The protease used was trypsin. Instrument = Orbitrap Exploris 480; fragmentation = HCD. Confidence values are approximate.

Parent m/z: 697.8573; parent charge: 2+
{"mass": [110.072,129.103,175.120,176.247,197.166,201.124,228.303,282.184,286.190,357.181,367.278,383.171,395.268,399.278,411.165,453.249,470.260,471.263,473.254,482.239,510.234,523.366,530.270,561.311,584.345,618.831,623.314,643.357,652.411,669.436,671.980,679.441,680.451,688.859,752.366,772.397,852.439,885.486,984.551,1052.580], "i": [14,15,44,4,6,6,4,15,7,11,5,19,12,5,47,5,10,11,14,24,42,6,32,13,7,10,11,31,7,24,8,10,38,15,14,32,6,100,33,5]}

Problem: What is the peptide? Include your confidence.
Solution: SADHVIELGPGSGR (confidence 99%)

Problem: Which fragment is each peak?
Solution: 110.072 [H immonium], 175.120 [y1], 383.171 [a4], 411.165 [b4], 473.254 [y5], 482.239 [a5], 510.234 [b5], 530.270 [y6], 561.311 [y11^2], 618.831 [y12^2], 623.314 [b6], 643.357 [y7], 688.859 [parent-18^2], 752.366 [b7], 772.397 [y8], 885.486 [y9], 984.551 [y10]

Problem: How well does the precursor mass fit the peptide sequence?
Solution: Error +3.6 ppm vs. calculated m/z 697.8548.

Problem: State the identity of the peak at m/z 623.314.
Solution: It is b6 at m/z 623.314: the first 6 residues (SADHVI), charge 1+.

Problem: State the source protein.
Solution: UvrABC system protein A (C3Y92_07605, A0A4P6HMB8, Solidesulfovibrio carbinolicus), residues 537 to 550.